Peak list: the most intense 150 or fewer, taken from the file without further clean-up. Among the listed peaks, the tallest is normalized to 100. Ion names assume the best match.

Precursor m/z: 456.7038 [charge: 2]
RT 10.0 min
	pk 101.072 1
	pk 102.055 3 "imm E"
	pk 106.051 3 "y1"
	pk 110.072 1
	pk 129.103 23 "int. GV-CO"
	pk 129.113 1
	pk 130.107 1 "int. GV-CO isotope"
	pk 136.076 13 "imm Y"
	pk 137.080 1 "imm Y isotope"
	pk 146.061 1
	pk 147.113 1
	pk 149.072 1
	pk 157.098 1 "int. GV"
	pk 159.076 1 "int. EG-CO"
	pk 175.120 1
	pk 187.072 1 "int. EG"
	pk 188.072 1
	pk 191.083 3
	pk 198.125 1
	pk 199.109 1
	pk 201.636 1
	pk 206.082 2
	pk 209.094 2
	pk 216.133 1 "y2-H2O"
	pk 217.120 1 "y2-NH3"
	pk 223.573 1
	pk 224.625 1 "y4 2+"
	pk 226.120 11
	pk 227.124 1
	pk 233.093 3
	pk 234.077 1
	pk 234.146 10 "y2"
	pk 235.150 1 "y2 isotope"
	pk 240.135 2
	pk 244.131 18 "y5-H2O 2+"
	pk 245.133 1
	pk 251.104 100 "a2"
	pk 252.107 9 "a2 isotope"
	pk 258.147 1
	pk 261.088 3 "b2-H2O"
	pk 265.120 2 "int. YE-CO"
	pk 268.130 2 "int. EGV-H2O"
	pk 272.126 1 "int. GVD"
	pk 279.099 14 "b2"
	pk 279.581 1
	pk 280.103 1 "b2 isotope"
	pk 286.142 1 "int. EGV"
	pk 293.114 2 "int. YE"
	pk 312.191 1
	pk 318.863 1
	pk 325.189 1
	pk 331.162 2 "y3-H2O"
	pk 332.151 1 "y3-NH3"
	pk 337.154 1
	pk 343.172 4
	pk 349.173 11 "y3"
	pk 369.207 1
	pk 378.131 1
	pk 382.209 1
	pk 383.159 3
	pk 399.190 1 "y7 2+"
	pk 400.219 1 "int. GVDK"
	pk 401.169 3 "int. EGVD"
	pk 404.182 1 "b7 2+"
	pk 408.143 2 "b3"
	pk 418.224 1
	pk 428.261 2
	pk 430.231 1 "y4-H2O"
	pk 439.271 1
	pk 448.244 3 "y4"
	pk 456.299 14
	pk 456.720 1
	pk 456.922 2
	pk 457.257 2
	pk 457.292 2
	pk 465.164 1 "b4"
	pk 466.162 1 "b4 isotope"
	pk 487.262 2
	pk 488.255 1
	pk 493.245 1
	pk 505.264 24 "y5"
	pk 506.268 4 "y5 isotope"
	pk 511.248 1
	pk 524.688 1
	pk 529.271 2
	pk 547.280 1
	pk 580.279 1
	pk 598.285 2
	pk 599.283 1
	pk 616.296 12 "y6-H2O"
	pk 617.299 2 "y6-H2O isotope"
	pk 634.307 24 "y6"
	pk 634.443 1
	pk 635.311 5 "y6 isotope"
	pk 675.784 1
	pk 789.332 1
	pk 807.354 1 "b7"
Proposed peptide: DYEGVDKS [99%]
Modified residues: none
Elemental formula: C38H57N9O17
Matched intensity: 78%
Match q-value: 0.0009
Observed mass: 911.393 Da
Cleavage: one end was not made by the enzyme
Stretches of unproven order: none

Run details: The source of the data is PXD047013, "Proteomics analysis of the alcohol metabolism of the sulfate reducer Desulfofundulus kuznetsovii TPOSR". Species sampled: Desulfofundulus sp. TPOSR. Sample details: strain: TPOSR (DSM 110707); genome: GCF_011393055.1; material: cells; treatment: methanol (20 mM) as electron donor; time: mid-exponential phase. The sample was digested using trypsin. Spectra from Orbitrap Exploris 480, fragmentation method HCD.